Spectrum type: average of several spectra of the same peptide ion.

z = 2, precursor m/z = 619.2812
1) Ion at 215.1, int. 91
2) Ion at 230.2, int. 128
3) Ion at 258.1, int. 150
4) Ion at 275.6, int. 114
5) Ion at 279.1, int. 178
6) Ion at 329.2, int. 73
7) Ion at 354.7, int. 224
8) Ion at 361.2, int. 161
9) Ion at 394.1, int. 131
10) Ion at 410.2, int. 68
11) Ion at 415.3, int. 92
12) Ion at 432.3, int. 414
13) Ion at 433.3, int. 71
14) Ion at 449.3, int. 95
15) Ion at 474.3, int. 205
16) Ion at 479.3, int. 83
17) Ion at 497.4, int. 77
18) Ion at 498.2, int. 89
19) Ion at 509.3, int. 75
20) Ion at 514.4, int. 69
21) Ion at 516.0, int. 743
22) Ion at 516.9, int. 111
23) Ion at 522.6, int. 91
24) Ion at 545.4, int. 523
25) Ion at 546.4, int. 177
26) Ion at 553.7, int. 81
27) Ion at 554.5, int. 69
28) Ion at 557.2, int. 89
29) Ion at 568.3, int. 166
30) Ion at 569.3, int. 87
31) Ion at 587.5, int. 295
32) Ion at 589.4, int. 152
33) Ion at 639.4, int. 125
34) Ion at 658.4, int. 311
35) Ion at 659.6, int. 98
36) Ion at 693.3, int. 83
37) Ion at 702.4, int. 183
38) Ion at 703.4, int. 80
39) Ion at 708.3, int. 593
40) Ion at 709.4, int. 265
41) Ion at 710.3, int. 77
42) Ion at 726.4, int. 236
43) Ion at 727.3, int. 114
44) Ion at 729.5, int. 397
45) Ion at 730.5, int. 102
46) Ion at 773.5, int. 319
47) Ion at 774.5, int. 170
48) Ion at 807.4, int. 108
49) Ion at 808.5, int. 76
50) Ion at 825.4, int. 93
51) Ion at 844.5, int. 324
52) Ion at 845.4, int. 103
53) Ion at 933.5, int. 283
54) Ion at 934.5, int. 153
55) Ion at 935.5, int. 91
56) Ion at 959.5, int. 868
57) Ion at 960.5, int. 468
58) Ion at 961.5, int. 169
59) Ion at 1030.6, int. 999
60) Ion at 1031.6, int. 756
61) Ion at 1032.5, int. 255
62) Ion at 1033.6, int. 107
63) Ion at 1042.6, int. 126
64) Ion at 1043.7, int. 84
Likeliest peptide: MM[+15.9949]DDALLAGER
Assignment confidence: likely
Competing matches: M[+15.9949]MDDALLAGER (unlikely)
These differ only in where the modification sits.
From protein: Glutamate/aspartate import solute-binding protein (gltI, P37902)
Species: Escherichia coli
Peaks accounted for, taking the likeliest candidate:
  361.2 y(3)
  432.3 y(4)
  545.4 y(5)
  658.4 y(6)
  729.5 y(7)
  844.5 y(8)
  959.5 y(9)
  553.7 y(10) 2+
  279.1 b(2)
  394.1 b(3)
  509.3 b(4)
  693.3 b(6)
  433.3 y(4) 13C
  546.4 y(5) 13C
  659.6 y(6) 13C
  730.5 y(7) 13C
  845.4 y(8) 13C
  960.5 y(9) 13C

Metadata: Taxon: Escherichia coli. Fragmentation was carried out by HCD. Fragments were measured at unit resolution, so match them within 0.5 m/z.